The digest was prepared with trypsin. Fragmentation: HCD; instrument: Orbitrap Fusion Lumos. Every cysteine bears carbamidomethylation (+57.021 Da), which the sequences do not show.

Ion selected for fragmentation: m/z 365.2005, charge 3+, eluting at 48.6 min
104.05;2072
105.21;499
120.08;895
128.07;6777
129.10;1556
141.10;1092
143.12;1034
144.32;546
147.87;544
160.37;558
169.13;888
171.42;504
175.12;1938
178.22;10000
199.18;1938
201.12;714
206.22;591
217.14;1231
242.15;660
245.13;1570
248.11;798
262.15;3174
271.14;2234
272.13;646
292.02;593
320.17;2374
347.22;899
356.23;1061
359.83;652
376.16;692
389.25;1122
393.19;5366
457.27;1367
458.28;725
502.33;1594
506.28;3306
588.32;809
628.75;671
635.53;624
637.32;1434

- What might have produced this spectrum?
  * TK[GG]LMLMSR [confident, 99%]

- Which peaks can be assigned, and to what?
  M immonium 104.05, y1 175.12, y2-NH3 245.13, y2 262.15, y3-NH3 376.16, y3 393.19, b3 457.27, y4 506.28, b4 588.32, y5 637.32

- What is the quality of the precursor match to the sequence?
  Expected m/z 365.2001; deviation +1.2 ppm.